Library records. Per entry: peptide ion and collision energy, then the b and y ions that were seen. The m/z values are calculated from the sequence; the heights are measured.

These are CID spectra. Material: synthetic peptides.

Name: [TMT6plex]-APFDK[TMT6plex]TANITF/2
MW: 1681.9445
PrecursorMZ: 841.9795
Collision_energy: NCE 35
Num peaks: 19
301.207 16 b1
509.310 5 b5^2+
545.328 6 b3
559.834 8 b6^2+
595.353 14 b7^2+
643.353 1 y9^2+
652.374 100 b8^2+
660.355 64 b4
691.880 8 y10^2+
708.916 91 b9^2+
759.440 48 b10^2+
1017.613 2 b5
1023.604 56 y7
1118.661 2 b6
1138.631 3 y8
1189.698 3 b7
1285.699 1 y9
1303.741 2 b8
1382.752 39 y10

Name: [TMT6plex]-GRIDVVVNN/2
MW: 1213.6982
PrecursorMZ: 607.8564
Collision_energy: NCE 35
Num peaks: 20
247.104 13 y2
287.192 4 b1
336.206 70 b4^2+
346.172 7 y3
385.740 25 b5^2+
435.274 43 b6^2+
443.293 6 b2
445.241 4 y4
464.764 3 y8^2+
484.808 48 b7^2+
541.830 100 b8^2+
544.309 11 y5
556.377 4 b3
671.404 34 b4
770.472 12 b5
772.420 1 y7
869.541 27 b6
928.521 1 y8
968.609 34 b7
1082.652 6 b8

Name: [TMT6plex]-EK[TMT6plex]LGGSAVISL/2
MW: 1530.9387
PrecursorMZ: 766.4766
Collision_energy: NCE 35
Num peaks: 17
359.213 1 b1
472.302 1 b5^2+
515.818 7 b6^2+
551.337 39 b7^2+
587.374 12 y10^2+
600.871 100 b8^2+
657.413 70 b9^2+
700.929 55 b10^2+
716.471 2 b2
829.555 2 b3
886.576 1 b4
943.598 1 b5
1030.630 1 b6
1101.667 3 b7
1173.740 2 y10
1200.735 6 b8
1313.819 1 b9

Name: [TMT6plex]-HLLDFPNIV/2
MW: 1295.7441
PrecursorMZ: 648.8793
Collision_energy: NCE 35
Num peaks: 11
428.250 1 b5^2+
442.266 10 y4
476.776 3 b6^2+
480.313 1 b2
533.798 59 b7^2+
589.334 7 y5
590.340 100 b8^2+
593.397 4 b3
708.424 7 b4
855.493 22 b5
1066.588 2 b7

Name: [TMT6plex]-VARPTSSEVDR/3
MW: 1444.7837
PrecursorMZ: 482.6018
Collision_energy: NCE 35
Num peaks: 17
175.119 13 y1
278.692 4 b3^2+
329.239 2 b1
389.214 6 y3
400.276 3 b2
445.714 2 y8^2+
464.774 7 b7^2+
518.257 2 y4
529.296 21 b8^2+
556.377 1 b3
559.283 2 y10^2+
578.830 7 b9^2+
605.289 4 y5
636.343 100 b10^2+
692.321 5 y6
793.369 1 y7
890.421 3 y8

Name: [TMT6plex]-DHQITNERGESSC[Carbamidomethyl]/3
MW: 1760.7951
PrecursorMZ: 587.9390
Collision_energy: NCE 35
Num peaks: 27
179.048 10 y1
266.081 7 y2
305.661 32 b3^2+
345.197 7 b1
348.142 14 y6^2+
353.113 7 y3
362.203 25 b4^2+
412.664 7 y7^2+
469.685 6 y8^2+
482.256 30 b2
520.209 4 y9^2+
534.270 11 b7^2+
539.177 4 y5
576.751 47 y10^2+
610.315 9 b3
612.320 7 b8^2+
640.780 6 y11^2+
695.278 5 y6
705.352 56 b10^2+
709.310 2 y12^2+
723.399 4 b4
748.868 34 b11^2+
792.384 100 b12^2+
824.320 5 y7
938.489 15 b6
1039.411 25 y9
1152.495 4 y10

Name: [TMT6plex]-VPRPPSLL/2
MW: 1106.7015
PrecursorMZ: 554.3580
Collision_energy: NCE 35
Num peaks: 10
245.186 2 y2
329.239 39 b1
332.218 11 y3
429.271 2 y4
432.269 9 b6^2+
488.811 17 b7^2+
526.324 26 y5
582.393 7 b3
779.477 100 y7
863.530 1 b6

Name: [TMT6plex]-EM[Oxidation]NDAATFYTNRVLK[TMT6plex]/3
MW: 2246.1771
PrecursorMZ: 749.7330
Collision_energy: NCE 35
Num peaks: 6
376.276 33 y1
489.360 33 y2
735.318 100 b4
756.940 100 y11^2+
936.462 33 b14^2+
944.993 33 y14^2+

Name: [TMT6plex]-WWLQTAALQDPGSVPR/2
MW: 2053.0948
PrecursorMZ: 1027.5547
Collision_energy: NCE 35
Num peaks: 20
416.250 5 b1
602.329 7 b2
612.346 100 y6
715.413 6 b3
727.373 2 y7
843.471 8 b4
855.432 2 y8
944.519 6 b5
968.516 4 y9
1015.556 2 b6
1039.553 4 y10
1086.593 11 b7
1110.590 4 y11
1199.677 9 b8
1211.638 6 y12
1327.736 5 b9
1339.696 4 y13
1442.763 60 b10
1452.781 4 y14
1638.860 4 y15

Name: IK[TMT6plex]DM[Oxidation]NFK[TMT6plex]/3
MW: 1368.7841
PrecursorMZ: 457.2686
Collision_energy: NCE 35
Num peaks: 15
262.176 3 y2^2+
293.692 5 b3^2+
319.197 4 y3^2+
367.209 25 b4^2+
376.276 100 y1
392.715 20 y4^2+
424.231 32 b5^2+
450.228 20 y5^2+
471.349 19 b2
497.765 33 b6^2+
523.344 41 y2
586.376 14 b3
628.857 3 y6^2+
637.387 26 y3
733.412 5 b4

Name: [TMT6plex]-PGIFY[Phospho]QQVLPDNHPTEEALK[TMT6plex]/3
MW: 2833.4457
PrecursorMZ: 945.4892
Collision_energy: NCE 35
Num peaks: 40
327.223 2 b1
345.223 3 y4^2+
376.276 29 y1
384.244 5 b2
489.360 13 y2
497.328 10 b3
560.397 13 y3
577.324 6 y8^2+
634.346 21 y9^2+
644.397 15 b4
689.440 12 y4
691.859 5 y10^2+
740.386 100 y11^2+
796.928 43 y12^2+
818.482 13 y5
846.462 10 y13^2+
887.427 33 b5
909.943 68 b13^2+
919.530 90 y6
958.469 4 b14^2+
974.521 7 y15^2+
1008.993 4 b15^2+
1015.485 12 b6
1016.583 92 y7
1073.514 7 b16^2+
1138.035 5 b17^2+
1143.544 10 b7
1153.641 8 y8
1173.554 4 b18^2+
1226.112 3 y18^2+
1230.096 4 b19^2+
1242.612 27 b8
1267.684 2 y9
1355.696 61 b9
1382.711 3 y10
1452.749 2 b10
1479.764 17 y11
1567.776 9 b11
1592.848 2 y12
1681.819 2 b12

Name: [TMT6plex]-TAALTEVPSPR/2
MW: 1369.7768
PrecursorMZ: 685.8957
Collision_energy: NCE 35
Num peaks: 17
272.172 2 y2
331.218 10 b1
359.204 2 y3
402.255 14 b2
456.257 15 y4
473.292 24 b3
555.325 100 y5
586.376 24 b4
687.424 4 b5
785.415 17 y7
816.466 78 b6
898.499 16 y8
915.535 37 b7
969.536 16 y9
1040.573 20 y10
1099.620 4 b9
1196.672 2 b10

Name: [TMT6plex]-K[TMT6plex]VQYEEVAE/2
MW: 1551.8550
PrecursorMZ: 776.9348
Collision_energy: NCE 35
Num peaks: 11
489.313 4 b4^2+
553.834 14 b5^2+
587.428 4 b1
618.355 100 b6^2+
667.890 95 b7^2+
686.497 2 b2
703.408 70 b8^2+
814.555 3 b3
977.618 2 b4
1106.661 3 b5
1235.704 3 b6

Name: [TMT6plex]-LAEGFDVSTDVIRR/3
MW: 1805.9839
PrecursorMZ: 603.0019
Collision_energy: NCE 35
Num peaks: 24
175.119 5 y1
272.190 49 y4^2+
329.703 3 y5^2+
331.220 2 y2
343.254 10 b1
380.227 3 y6^2+
414.291 9 b2
423.743 8 y7^2+
444.304 4 y3
473.277 100 y8^2+
530.791 4 y9^2+
543.373 31 y4
658.399 4 y5
697.357 5 y12^2+
732.876 20 y13^2+
747.424 9 b5
759.447 4 y6
816.943 54 b13^2+
846.479 4 y7
862.451 98 b6
945.548 3 y8
961.519 9 b7
1048.551 3 b8
1264.664 14 y11